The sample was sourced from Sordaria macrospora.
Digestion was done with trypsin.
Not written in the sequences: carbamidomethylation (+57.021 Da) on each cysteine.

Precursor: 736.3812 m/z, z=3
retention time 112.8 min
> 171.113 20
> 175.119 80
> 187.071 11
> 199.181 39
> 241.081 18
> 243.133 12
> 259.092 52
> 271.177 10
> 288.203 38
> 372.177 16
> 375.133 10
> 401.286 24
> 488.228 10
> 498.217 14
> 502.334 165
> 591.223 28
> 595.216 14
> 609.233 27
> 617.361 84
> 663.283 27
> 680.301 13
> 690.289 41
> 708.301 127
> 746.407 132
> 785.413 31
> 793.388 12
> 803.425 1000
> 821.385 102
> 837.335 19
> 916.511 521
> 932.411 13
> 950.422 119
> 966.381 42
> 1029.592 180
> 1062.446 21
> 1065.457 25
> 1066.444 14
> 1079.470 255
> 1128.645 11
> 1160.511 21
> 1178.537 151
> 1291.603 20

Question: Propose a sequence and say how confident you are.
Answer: LGYCDVIEEVIIGEDTLIR
Certainty: confident
Other possibilities: none in contention

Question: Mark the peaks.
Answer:
  171.113 b2
  175.119 y1
  187.071 int GE
  241.081 int EE-H2O
  243.133 int IE
  259.092 int EE
  271.177 y2-NH3
  288.203 y2
  372.177 int IEE
  375.133 int CDV
  401.286 y3
  502.334 y4
  591.223 b5-H2O
  609.233 b5
  617.361 y5
  680.301 a6
  690.289 b6-H2O
  708.301 b6
  746.407 y6
  785.413 y7-H2O
  793.388 a7
  803.425 y7
  821.385 b7
  916.511 y8
  932.411 b8-H2O
  950.422 b8
  1029.592 y9
  1079.470 b9
  1178.537 b10

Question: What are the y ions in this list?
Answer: y1, y2, y3, y4, y5, y6, y7, y8 and y9.

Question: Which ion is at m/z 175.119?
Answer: m/z 175.119, ion y1, the last residue (R), charge 1+.

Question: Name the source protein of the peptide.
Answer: CCT-beta (SMACR_03648, A0A8S9A137), residues 295 to 313.